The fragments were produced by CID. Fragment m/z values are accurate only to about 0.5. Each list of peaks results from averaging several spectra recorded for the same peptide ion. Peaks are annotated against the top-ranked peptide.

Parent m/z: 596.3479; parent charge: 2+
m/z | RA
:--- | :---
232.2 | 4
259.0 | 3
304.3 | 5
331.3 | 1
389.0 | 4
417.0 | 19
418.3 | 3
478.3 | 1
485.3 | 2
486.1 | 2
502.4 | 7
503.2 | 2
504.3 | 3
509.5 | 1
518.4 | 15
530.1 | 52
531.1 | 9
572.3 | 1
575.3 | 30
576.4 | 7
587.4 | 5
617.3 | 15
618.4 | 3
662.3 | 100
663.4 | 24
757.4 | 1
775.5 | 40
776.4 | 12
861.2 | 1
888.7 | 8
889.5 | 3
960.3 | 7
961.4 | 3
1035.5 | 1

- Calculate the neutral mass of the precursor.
  The expression (m/z − 1.00728) × 2 evaluates to 1190.681 Da.

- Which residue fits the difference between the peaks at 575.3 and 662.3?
  That is a gap of 87.0, so it matches serine (S) (residue mass 87.0).

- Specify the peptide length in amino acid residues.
  11 residues in total.

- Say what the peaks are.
  232.2 y2, 304.3 b3, 417.0 b4, 478.3 y4, 502.4 a5, 518.4 y9²⁺, 530.1 b5, 531.1 b5 M+1, 575.3 y5, 576.4 y5 M+1, 587.4 precursor-H2O²⁺, 617.3 b6, 618.4 b6 M+1, 662.3 y6, 663.4 y6 M+1, 757.4 y7-H2O, 775.5 y7, 776.4 y7 M+1, 888.7 y8, 960.3 b9, 961.4 b9 M+1

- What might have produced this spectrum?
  {"GVFLISPFVGR": "99%"}